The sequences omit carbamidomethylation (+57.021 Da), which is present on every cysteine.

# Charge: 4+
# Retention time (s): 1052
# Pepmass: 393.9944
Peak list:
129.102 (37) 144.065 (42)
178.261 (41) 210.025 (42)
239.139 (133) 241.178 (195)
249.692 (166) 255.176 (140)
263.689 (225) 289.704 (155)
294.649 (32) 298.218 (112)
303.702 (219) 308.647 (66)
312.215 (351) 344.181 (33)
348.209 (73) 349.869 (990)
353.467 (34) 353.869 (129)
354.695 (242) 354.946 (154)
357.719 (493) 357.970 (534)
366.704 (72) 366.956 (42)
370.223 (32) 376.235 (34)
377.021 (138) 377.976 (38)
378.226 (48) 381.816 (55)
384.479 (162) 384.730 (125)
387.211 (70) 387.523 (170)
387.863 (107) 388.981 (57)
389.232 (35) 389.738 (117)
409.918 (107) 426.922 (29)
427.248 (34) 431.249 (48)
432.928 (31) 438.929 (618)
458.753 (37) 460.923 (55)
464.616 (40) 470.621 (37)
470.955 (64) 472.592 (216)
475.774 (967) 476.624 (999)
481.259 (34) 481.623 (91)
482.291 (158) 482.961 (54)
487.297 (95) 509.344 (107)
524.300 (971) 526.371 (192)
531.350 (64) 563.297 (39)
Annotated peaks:
255.176 → b5-17^2+
263.689 → b5^2+
303.702 → b6-17^2+
312.215 → b6^2+
348.209 → b10^3+
349.869 → y10^3+
389.738 → precursor-17^4+
427.248 → y8^2+
475.774 → y9^2+
482.291 → y14^3+
509.344 → b5-17
524.300 → y10^2+
526.371 → b5
531.350 → y5
First choice: KGKVIPPGQHGLTKL
Posterior probability: 0.90
Other contenders: none close
Modifications: none
Formula: C72H125N21O18
Calculated mass: 1571.9511 Da
Error: -1.7 ppm
Intensity explained: 42%
Backbone bonds with an ion: 5 of 14
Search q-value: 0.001
From protein: Small ribosomal subunit protein uS4c (rps4, P48270)
Position in protein: 38-52
Organism: Chlamydomonas reinhardtii
Stretches of unproven order: G2-I5, G8-H10, G11-L15

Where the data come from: The sample under study is from Chlamydomonas reinhardtii. Protease: chymotrypsin. Data were collected with CID fragmentation on Orbitrap Fusion Lumos.